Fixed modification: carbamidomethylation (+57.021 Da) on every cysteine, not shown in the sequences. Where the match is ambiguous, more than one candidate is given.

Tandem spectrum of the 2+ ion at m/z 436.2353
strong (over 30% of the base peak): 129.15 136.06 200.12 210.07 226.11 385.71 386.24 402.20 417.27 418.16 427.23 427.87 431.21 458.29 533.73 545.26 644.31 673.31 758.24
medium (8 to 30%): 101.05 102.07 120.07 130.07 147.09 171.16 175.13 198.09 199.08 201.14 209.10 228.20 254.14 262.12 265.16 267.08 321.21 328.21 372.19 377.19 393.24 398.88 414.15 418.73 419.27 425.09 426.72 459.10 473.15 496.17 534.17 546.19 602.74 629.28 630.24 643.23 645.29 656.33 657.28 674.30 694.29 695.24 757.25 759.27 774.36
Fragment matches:
y_1 +R	175.13
y_2 +S	262.12
y_4 +PV	458.29
y_5 +S	545.26
y_6 +Q	673.31
y_7^2 +P	385.71
b_2 +TP	199.08
b_4 +QS	414.15
y_6-17	656.33
a_2	171.16
prec-18^2	427.23
y_4 iso1	459.10
y_5 iso1	546.19
y_6 iso1	674.30
Peptide matches:
#1 TPQSPVSR (prob. 99%)
Modifications: none; Share of listed intensity explained: 25%; Cleavages seen: 6 of 7; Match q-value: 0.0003; From protein: FH1/FH2 domain-containing protein 1 (Fhod1, Q6P9Q4); Residues the ladder does not order: P5-V6

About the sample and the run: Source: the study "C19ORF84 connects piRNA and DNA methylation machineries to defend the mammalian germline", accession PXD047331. The sample derives from Mus musculus. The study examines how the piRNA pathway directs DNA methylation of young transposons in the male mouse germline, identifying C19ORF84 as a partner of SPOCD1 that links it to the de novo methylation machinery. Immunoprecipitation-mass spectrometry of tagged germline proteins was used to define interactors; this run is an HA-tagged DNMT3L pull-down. The protein sample was treated with trypsin for digestion. Tandem mass spectra were obtained on Orbitrap Fusion Lumos by means of HCD fragmentation. Fragment m/z values are accurate only to about 0.5.